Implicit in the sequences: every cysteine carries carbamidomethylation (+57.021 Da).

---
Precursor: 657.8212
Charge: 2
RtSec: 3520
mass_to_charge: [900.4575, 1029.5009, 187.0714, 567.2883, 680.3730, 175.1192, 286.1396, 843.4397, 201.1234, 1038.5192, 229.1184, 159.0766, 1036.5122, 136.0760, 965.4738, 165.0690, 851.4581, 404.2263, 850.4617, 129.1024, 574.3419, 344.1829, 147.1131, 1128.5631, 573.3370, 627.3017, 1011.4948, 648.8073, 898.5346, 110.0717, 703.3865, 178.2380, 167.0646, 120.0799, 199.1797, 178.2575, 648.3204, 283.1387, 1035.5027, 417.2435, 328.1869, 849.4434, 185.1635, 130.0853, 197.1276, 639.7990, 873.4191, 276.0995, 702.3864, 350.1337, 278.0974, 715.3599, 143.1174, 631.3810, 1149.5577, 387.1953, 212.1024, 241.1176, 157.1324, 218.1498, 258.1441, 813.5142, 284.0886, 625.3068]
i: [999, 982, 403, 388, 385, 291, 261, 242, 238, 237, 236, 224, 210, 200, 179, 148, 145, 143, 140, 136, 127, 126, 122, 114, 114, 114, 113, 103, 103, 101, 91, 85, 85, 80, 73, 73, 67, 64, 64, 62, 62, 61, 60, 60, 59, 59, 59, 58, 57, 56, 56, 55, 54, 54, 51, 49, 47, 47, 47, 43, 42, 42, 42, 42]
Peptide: DAVEGYLYTQR
Match confidence: 99%
Modified residues: none
Calculated mass: 1313.6252 Da
Mass error: +2.0 ppm
Bonds covered: 8 of 10
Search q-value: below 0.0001
Neutral mass: 1313.628 Da
Order taken from the database: D1-A2, T9-Q10
Identified fragments:
175.1192  y1
404.2263  y3
567.2883  y4
680.3730  y5
843.4397  y6
900.4575  y7
1029.5009  y8
1128.5631  y9
187.0714  b2
286.1396  b3
387.1953  y3-NH3
1011.4948  y8-H2O
159.0766  a2
258.1441  a3
201.1234  int. VE-CO
229.1184  int. VE
350.1337  int. EGY
136.0760  Y immonium

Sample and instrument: The origin of the sample is Moorella thermoacetica ATCC 39073. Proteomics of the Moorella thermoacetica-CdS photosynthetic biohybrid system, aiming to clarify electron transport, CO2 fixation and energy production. Experimental condition: strain: ATCC 39073. Protein digestion was performed with trypsin. Mass spectrometer: Orbitrap Fusion Lumos. Fragmentation method: HCD.